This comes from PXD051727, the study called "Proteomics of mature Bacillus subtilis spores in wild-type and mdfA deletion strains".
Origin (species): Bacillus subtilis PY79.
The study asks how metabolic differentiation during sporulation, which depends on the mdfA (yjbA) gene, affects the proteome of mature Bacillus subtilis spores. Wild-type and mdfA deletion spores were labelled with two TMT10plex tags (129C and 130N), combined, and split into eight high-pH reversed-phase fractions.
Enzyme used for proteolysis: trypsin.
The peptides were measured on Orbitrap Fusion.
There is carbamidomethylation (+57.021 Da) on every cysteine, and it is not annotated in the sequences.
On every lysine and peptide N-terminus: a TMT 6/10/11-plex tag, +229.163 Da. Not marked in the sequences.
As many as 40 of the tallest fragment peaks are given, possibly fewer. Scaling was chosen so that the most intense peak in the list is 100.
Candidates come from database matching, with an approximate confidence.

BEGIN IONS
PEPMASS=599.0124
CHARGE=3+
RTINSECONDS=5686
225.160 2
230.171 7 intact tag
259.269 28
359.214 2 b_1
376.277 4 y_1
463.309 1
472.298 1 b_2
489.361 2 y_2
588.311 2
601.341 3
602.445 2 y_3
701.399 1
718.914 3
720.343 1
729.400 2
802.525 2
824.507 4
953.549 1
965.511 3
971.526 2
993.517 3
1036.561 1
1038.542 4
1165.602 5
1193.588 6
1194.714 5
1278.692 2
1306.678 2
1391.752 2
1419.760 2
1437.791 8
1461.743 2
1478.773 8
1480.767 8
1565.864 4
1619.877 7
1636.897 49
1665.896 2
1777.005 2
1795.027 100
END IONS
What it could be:
- EITPFM(ox)NDLIK, 0.90
Chemical formula: C76[13C]8H137N15[15N]2O23S; Theoretical neutral mass: 1794.0003 Da; Precursor mass error: +8.4 ppm; Source protein: Lipoteichoic acid synthase-like YvgJ (yvgJ, O32206); Position in protein: 266-276; Species: Bacillus subtilis